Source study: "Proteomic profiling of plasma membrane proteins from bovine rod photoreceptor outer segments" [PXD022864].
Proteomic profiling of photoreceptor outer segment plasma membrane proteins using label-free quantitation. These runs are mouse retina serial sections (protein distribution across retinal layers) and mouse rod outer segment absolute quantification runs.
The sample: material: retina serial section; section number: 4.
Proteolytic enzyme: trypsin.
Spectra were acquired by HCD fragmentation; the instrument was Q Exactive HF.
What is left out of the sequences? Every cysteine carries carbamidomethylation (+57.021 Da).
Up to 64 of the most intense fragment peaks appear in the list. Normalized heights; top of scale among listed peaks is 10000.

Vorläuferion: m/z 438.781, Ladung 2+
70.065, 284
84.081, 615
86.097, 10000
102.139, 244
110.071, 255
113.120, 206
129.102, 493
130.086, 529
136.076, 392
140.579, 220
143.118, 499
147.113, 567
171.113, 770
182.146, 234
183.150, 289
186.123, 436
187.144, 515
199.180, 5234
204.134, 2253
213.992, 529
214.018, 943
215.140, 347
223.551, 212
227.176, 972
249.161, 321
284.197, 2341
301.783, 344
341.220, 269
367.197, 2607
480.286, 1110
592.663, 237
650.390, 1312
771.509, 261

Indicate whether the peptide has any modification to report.
Negative.

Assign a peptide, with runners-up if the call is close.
{"LLGILYGK": "99%"}

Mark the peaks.
147.113 = y1; 204.134 = y2; 367.197 = y3; 480.286 = y4; 650.390 = y6; 227.176 = b2; 284.197 = b3; 129.102 = y1-H2O; 130.086 = y1-NH3; 186.123 = y2-H2O; 199.180 = a2; 143.118 = internal-LG-CO; 171.113 = internal-LG; 84.081 = imm(K-NH3); 86.097 = imm(L/I); 136.076 = imm(Y)

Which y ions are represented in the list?
y1, y2, y3, y4 and y6.

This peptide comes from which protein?
1-acyl-sn-glycerol-3-phosphate acyltransferase gamma (Agpat3, Q9D517, Mus musculus), residues 240 to 247 (not unique: other genes encoding it, 1).